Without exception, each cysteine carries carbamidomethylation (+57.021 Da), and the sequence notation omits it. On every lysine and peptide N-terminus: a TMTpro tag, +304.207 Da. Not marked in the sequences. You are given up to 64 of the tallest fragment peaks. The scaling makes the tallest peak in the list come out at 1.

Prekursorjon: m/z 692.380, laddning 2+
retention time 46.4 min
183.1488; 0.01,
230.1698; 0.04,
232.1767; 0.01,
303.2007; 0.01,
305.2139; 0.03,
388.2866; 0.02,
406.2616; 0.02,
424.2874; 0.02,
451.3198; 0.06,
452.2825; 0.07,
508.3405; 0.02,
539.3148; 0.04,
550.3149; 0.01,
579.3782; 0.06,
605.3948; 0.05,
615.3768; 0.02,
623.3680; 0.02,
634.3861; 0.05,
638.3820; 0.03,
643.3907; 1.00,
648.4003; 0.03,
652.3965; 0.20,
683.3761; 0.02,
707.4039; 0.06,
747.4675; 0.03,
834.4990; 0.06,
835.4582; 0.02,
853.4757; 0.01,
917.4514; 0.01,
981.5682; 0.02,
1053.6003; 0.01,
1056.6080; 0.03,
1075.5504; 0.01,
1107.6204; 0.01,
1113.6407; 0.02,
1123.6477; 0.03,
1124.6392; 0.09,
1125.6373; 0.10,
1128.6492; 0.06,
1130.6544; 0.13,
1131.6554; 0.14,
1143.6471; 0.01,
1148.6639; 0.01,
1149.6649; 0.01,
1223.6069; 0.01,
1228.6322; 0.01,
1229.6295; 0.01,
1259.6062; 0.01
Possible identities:
1) FSVS[Phospho]GAK (confidence 98%)
Modifications: phosphorylation on S4
Intensity explained: 55%
Backbone bonds with an ion: 5 of 6
Protein: Neuroblast differentiation-associated protein AHNAK (AHNAK, Q09666)
Taxon: Homo sapiens
Residues whose order the peaks leave open: G5-A6
Matched peaks:
305.2139: tag ion
424.2874: a1+
451.3198: y1+
452.2825: b1+
539.3148: b2+
579.3782: y3+
638.3820: b3+
643.3907: p-H3PO4++
648.4003: y4-H3PO4+
683.3761: p-H2O++
707.4039: b4-H3PO4+
747.4675: y5-H3PO4+
834.4990: y6-H3PO4+
835.4582: b6-H3PO4+

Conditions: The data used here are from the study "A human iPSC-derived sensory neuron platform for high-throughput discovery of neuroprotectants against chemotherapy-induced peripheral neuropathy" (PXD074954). The biological source of the sample is Homo sapiens. Sample details: run type: fraction series; extract: Fe-NTA phosphopeptide enrichment; fraction: 23. Enzymatic digestion was performed using trypsin. The instrument in this experiment was Orbitrap Ascend; ions were fragmented by HCD.